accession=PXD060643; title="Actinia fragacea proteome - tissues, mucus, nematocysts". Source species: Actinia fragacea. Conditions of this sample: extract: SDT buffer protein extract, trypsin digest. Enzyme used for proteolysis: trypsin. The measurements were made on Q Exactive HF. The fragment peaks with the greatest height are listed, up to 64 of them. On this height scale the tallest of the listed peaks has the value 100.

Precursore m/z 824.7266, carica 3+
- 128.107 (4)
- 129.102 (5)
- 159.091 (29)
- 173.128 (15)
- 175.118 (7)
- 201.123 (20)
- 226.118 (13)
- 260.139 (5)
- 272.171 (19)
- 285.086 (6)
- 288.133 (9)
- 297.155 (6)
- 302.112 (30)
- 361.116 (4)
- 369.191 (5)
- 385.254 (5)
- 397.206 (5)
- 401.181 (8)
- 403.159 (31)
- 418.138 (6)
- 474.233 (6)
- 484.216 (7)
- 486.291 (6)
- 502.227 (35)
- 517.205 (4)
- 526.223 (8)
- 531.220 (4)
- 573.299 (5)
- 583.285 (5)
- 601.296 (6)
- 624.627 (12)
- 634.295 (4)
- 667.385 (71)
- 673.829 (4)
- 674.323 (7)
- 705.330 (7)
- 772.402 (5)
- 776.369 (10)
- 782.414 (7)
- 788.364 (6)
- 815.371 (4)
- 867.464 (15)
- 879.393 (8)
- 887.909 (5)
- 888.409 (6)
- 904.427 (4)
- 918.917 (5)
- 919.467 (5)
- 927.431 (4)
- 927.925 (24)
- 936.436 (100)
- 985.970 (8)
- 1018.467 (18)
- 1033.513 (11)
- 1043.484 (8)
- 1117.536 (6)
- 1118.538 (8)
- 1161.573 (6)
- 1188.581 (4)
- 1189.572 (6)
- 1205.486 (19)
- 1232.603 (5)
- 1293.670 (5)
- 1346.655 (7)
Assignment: VTWDVPQANDNAQNHDPNALPR
Certainty: secure, 99%
Modified residues: none
Monoisotopic mass: 2471.1578 Da
Error: +0.1 ppm
Intensity explained: 76%
Stretches of unproven order: V1-T2, Q7-A8, N9-D10, P17-A19
Ions assigned: 175.12 y1 +R | 272.17 y2 +P | 385.25 y3 +L | 667.39 y6 +PNA | 782.41 y7 +D | 919.47 y8 +H | 1033.51 y9 +N | 1161.57 y10 +Q | 1232.60 y11 +A | 1346.66 y12 +N | 673.83 y12^2 | 788.36 y14^2 +ND | 887.91 y16^2 +QA | 936.44 y17^2 +P | 985.97 y18^2 +V | 1043.48 y19^2 +D | 201.12 b2 +VT | 502.23 b4 +WD | 601.30 b5 +V | 815.37 y15-NH3^2 | 879.39 y16-NH3^2 | 927.43 y17-H2O^2 | 927.93 y17-NH3^2 | 369.19 b3-H2O | 484.22 b4-H2O | 583.29 b5-H2O | 173.13 a2 | 474.23 a4 | 573.30 a5 | 226.12 PQ internal | 260.14 TW-CO internal | 288.13 TW internal | 297.16 PQA internal | 302.11 WD internal | 401.18 WDV internal | 403.16 TWD internal | 526.22 PQAND internal | 159.09 immonium W | 888.41 y16^2+i
Likely co-fragmented peptide: IGC(+57.02)EAVNQAAC(+57.02)DLAR/2 at m/z 824.38, with 531.22 b5 | 634.30 y5 | 705.33 y6 | 776.37 y7 | 904.43 y8 | 1018.47 y9 | 1117.54 y10 | 1188.58 y11